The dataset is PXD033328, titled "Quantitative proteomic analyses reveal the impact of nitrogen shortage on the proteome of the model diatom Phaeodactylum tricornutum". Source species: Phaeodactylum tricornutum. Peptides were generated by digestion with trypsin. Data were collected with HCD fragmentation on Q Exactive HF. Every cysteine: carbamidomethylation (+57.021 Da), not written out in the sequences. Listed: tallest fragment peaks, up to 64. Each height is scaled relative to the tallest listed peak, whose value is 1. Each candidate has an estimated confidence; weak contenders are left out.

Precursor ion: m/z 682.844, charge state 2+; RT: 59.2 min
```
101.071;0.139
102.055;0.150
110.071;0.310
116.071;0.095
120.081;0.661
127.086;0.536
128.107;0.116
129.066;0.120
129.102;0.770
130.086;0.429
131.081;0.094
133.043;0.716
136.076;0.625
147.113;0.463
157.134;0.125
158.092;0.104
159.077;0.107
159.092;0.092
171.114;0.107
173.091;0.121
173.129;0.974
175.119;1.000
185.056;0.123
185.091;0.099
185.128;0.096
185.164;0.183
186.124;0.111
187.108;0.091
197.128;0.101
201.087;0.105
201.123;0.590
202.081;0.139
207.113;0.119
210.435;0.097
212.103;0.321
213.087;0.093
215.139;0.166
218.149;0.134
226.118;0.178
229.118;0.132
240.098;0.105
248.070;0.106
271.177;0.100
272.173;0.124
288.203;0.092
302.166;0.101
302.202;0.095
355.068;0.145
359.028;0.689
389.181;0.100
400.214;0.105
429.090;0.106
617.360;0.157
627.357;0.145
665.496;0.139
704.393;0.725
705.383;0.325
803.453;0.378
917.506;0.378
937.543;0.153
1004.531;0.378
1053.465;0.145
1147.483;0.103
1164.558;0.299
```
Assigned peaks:
  175.119 y1+
  288.203 y2+
  617.360 y5+
  704.393 y6+
  803.453 y7+
  917.506 y8+
  1004.531 y9+
  1164.558 y10+
  201.123 b2+
  158.092 y1-NH3+
  271.177 y2-NH3+
  173.129 a2+
  102.055 imm. E
  133.043 imm. C(cam)
Top hit: SLCSNVSSELLR, probability 99%
Elemental formula: C55H97N17O21S
Monoisotopic mass: 1363.6766 Da
Explained intensity: 38%
Bonds covered: 8 of 11
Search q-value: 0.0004
Protein match: Uncharacterized protein (PHATRDRAFT_50671, B7FPP1)
Protein positions: 333-344
Residues the ladder does not order: S1-L2, S8-L10